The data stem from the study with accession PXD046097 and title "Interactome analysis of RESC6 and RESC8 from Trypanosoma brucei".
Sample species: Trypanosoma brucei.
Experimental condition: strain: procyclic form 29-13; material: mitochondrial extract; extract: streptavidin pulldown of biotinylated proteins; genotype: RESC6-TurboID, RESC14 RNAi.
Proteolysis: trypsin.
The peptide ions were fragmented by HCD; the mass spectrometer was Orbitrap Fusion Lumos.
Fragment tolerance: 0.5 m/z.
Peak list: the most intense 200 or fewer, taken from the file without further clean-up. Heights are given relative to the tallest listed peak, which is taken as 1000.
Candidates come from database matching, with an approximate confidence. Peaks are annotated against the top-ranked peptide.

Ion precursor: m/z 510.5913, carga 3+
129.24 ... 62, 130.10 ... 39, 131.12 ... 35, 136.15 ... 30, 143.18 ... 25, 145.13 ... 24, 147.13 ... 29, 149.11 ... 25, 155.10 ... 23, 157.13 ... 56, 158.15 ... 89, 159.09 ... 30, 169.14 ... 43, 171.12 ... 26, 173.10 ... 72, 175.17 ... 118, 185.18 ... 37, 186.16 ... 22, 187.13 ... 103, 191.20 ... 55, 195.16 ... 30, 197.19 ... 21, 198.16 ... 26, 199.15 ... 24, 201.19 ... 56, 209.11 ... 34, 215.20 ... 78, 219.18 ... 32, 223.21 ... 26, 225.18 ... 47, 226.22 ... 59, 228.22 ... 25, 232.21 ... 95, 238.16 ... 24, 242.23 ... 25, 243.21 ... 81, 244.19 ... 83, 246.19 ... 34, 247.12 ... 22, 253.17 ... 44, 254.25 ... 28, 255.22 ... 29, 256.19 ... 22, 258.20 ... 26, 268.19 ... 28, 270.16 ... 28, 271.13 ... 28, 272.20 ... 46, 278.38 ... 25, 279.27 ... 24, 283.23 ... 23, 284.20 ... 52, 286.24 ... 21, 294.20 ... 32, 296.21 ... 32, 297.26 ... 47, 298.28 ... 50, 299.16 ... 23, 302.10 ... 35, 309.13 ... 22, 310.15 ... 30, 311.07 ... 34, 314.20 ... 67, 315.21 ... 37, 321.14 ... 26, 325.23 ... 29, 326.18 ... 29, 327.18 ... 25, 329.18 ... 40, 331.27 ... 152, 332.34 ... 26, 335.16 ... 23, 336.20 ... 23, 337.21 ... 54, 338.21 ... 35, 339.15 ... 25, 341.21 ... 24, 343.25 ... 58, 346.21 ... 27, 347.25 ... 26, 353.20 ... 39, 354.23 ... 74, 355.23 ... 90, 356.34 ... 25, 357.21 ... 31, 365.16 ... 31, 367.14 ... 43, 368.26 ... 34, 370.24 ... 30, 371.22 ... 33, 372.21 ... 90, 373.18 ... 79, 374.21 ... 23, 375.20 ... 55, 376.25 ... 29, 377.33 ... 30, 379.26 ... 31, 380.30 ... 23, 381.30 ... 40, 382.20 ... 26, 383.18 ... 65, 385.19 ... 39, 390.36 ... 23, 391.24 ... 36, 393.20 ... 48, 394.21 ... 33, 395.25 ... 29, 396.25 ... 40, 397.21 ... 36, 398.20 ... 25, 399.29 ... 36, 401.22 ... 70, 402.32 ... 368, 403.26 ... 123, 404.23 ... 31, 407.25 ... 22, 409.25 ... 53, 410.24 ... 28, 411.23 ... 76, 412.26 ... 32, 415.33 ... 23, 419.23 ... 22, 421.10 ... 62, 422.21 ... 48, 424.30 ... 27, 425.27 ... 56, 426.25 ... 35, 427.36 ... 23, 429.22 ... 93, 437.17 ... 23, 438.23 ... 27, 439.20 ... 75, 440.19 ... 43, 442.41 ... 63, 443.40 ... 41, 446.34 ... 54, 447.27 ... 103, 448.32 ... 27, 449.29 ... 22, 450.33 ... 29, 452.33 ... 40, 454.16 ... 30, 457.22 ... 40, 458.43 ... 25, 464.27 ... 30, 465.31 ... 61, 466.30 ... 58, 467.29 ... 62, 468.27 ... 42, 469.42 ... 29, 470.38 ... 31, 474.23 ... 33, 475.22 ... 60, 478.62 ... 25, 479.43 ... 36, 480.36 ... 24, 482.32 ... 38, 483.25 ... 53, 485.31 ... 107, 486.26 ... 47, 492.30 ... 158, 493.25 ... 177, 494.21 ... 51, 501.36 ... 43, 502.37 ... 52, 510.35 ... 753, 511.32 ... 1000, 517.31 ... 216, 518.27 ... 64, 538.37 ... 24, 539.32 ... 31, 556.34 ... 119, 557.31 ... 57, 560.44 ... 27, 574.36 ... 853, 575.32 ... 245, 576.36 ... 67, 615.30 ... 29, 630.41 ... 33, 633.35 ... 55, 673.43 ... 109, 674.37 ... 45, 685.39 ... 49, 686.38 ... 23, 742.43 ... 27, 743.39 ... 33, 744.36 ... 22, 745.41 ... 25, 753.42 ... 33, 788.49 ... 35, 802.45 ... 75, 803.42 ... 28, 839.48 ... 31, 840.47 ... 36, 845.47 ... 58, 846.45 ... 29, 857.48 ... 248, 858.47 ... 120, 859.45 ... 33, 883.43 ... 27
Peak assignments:
- y1, 175.17
- y2, 232.21
- y3, 331.27
- y4, 402.32
- y5, 517.31
- y6, 574.36
- y7, 673.43
- y8, 788.49
- y9, 845.47
- b2, 243.21
- b3, 372.21
- b4, 485.31
- b6, 685.39
- b7, 742.43
- b8, 857.48
- b8^2, 429.22
- y1-17, 158.15
- b3-18, 354.23
- b3-17, 355.23
- b5 or y6-18, 556.34
- b3-17 13C, 356.34
- y4 13C, 403.26
- b4 13C, 486.26
- y5 13C, 518.27
- y6 13C, 575.32
- y7 13C, 674.37
- b6 13C, 686.38
- y9 13C, 846.45
- b8 13C, 858.47
Rank 1: NKELAEGDVGDAVGR - high, 99%
PTMs: none | Formula: C62H104N20O25 | Calculated monoisotopic mass: 1528.7481 Da | Precursor mass error: +2.6 ppm | Matched intensity: 31% | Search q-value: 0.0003 | Source protein: Uncharacterized protein (Tb11.47.0024, Q387C7) | Location: 417-431 | Precursor neutral mass: 1528.752 Da | Order not shown by the fragments: N1-K2, A5-E6